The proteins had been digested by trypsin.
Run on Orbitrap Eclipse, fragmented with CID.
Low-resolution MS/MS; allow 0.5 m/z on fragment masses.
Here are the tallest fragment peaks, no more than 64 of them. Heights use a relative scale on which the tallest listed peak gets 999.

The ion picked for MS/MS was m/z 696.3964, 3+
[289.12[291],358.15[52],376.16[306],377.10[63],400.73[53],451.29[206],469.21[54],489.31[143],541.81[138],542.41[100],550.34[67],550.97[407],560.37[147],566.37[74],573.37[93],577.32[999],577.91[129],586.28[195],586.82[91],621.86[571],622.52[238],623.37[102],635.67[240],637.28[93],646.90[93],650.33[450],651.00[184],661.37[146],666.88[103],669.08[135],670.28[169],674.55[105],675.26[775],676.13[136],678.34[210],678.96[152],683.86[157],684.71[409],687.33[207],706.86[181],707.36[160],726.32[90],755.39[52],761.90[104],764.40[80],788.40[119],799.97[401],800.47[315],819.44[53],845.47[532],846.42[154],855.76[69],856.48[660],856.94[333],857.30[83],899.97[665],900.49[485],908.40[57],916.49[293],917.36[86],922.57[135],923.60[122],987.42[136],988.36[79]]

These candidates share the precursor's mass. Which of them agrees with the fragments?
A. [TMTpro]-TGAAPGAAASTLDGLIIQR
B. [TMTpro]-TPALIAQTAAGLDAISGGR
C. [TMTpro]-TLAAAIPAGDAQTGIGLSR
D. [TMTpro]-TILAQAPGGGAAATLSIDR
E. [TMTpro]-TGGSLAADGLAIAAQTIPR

B, that is, [TMTpro]-TPALIAQTAAGLDAISGGR. Match counts for b and y ions: 0 for A, 11 for B, 6 for C, 2 for D and 1 for E.

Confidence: near certain
Interpreted peaks: 577.32 = b9-H2O²⁺, 675.26 = y7, 899.97 = b16²⁺, 856.48 = b15²⁺, 621.86 = b10²⁺, 845.47 = y9, 650.33 = b11²⁺, 550.97 = b8²⁺, 799.97 = b14²⁺, 800.47 = b5, 376.16 = y4, 916.49 = y10, 289.12 = y3, 687.33 = b4, 586.28 = b9²⁺, 706.86 = b12²⁺, 846.42 = y9 iso1, 560.37 = y6, 489.31 = y5, 987.42 = y11, 676.13 = y7 iso1, 788.40 = y8, 917.36 = y10 iso1, 764.40 = b13²⁺, 988.36 = y11 iso1, 377.10 = y4 iso1, 400.73 = b5²⁺, 358.15 = y4-H2O, 755.39 = b13-H2O²⁺